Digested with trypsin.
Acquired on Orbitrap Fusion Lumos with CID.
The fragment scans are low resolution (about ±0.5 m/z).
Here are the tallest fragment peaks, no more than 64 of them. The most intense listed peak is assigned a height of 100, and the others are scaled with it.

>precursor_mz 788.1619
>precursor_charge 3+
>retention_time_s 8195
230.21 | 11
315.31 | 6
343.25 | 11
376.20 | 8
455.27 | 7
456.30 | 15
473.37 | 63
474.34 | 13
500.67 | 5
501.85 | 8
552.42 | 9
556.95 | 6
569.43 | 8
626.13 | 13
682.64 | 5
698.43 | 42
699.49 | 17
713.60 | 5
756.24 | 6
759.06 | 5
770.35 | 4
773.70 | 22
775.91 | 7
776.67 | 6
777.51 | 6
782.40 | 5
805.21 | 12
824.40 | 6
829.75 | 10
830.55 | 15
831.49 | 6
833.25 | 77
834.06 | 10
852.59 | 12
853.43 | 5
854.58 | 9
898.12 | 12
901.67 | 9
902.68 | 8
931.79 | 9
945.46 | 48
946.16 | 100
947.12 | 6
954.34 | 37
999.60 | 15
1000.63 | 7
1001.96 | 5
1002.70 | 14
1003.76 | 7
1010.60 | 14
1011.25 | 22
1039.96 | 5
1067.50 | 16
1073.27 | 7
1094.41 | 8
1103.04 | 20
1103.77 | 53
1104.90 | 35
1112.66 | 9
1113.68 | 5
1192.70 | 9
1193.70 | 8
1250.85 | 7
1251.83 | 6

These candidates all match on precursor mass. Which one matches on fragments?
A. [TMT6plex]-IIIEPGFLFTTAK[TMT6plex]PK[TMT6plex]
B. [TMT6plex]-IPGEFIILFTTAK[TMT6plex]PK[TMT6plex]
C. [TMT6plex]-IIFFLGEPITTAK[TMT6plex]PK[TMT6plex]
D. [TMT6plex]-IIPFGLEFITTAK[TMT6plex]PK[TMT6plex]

Choice A, [TMT6plex]-IIIEPGFLFTTAK[TMT6plex]PK[TMT6plex]. Matching b and y ions: 23 for A, 17 for B, 13 for C and 15 for D.

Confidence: 0.99
Labelled peaks: 376.20 = y1 | 473.37 = y2 | 830.55 = y3 | 901.67 = y4 | 1002.70 = y5 | 501.85 = y5^2 | 1103.77 = y6 | 1250.85 = y7 | 626.13 = y7^2 | 682.64 = y8^2 | 756.24 = y9^2 | 833.25 = y11^2 | 954.34 = y13^2 | 1010.60 = y14^2 | 343.25 = b1 | 456.30 = b2 | 569.43 = b3 | 698.43 = b4 | 852.59 = b6 | 999.60 = b7 | 1112.66 = b8 | 556.95 = b8^2 | 945.46 = b13^2 | 777.51 = b5-18 | 315.31 = a1 | 552.42 = y6^2 or b3-17 | 474.34 = y2 isotope | 699.49 = b4 isotope | 831.49 = y3 isotope | 853.43 = b6 isotope | 1000.63 = b7 isotope | 1003.76 = y5 isotope | 1104.90 = y6 isotope | 1113.68 = b8 isotope | 1251.83 = y7 isotope